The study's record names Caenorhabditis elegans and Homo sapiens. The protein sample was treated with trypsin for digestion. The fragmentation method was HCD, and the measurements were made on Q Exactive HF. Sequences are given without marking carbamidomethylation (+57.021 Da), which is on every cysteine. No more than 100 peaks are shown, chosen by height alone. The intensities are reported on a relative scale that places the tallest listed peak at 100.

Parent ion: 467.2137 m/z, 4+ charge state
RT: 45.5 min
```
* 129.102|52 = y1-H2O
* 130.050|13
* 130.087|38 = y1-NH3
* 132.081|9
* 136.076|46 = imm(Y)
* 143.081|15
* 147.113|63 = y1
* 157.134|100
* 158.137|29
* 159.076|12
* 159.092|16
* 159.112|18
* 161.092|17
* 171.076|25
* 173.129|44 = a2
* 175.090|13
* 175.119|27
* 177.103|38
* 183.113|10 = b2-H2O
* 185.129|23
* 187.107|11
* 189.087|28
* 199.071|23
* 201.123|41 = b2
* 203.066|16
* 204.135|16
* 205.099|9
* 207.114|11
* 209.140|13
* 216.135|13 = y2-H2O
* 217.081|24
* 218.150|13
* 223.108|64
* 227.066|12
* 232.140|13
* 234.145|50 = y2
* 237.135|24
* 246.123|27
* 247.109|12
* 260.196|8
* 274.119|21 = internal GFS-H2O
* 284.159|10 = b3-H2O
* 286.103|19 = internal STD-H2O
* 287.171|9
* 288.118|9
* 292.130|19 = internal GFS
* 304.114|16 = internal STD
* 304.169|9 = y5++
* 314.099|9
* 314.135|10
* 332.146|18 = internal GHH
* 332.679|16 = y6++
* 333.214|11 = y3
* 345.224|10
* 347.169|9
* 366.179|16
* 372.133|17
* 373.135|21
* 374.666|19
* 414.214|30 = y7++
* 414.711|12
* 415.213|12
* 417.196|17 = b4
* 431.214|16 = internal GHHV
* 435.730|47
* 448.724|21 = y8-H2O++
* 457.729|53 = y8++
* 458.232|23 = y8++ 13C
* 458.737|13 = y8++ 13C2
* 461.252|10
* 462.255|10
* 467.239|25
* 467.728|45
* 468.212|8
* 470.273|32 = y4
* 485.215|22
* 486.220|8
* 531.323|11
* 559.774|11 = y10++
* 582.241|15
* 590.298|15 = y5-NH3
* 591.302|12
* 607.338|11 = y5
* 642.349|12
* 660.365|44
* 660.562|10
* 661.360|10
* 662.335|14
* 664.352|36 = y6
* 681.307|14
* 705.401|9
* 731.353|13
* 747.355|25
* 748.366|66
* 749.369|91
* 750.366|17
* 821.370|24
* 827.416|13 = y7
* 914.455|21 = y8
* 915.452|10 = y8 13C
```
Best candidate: ISTDSEDGFSYGHHVSK
Match confidence: high, 99%
Calculated monoisotopic mass: 1864.8228 Da; Cleavages seen: 11 of 16; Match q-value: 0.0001; Protein: PSP proline-rich domain-containing protein (sftb-2, O16997); Organism: Caenorhabditis elegans